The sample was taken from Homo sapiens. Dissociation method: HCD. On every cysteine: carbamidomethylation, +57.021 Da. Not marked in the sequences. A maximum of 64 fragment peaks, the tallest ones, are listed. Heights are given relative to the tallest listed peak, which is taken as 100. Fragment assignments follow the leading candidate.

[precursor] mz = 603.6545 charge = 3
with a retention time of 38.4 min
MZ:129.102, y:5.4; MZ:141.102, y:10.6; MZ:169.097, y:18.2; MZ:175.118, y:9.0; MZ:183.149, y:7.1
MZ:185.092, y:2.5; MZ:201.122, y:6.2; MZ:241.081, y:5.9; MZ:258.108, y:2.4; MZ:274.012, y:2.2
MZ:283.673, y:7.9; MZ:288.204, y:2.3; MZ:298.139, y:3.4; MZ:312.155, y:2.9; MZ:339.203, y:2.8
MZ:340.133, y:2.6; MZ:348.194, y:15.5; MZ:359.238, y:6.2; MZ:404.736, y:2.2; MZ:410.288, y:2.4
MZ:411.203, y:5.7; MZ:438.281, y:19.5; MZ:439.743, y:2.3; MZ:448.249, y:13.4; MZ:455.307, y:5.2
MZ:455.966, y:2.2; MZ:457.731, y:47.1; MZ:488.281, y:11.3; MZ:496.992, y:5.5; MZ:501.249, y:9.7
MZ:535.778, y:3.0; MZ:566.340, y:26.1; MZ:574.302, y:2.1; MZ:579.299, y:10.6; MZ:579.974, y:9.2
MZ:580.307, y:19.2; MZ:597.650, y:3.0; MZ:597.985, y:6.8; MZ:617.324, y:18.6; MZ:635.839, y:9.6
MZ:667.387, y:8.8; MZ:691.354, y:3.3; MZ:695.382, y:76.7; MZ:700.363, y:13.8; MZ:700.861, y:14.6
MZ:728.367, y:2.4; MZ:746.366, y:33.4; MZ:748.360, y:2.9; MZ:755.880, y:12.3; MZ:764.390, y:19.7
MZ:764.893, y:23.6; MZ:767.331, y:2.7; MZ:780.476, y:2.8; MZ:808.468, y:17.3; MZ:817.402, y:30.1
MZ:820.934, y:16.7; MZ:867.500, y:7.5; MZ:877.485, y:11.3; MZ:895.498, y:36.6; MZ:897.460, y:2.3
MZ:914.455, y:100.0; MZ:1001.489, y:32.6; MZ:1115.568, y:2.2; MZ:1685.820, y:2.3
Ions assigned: 914.46 [y8]; 695.38 [b6]; 457.73 [y8(2+)]; 895.50 [b8]; 746.37 [y6]; 1001.49 [y9]; 817.40 [y7]; 566.34 [b5]; 438.28 [b4]; 617.32 [y5]; 169.10 [internal-AP]; 808.47 [b7]; 348.19 [b6(2+)]; 448.25 [b8(2+)]; 488.28 [y4]; 877.49 [b8-H2O]; 141.10 [internal-AP-CO]; 501.25 [y9(2+)]; 175.12 [y1]; 667.39 [a6]; 283.67 [b5(2+)]; 867.50 [a8]; 201.12 [internal-LS]; 359.24 [y3]; 298.14 [internal-PAE]; 597.65 [parent-H2O(3+)]; 780.48 [a7]; 339.20 [internal-PLQ]; 185.09 [internal-SP]; 258.11 [internal-QE]; 410.29 [a4]; 439.74 [b8-NH3(2+)]; 288.20 [y2]; 404.74 [b7(2+)]
Candidate peptides:
1) RAPLQELSPAEEEALR (confidence 99%)
Modified residues: none | Formula: C77H129N23O27 | Calculated monoisotopic mass: 1807.9428 Da | Observed mass: 1807.942 Da | Order taken from the database: R1-L4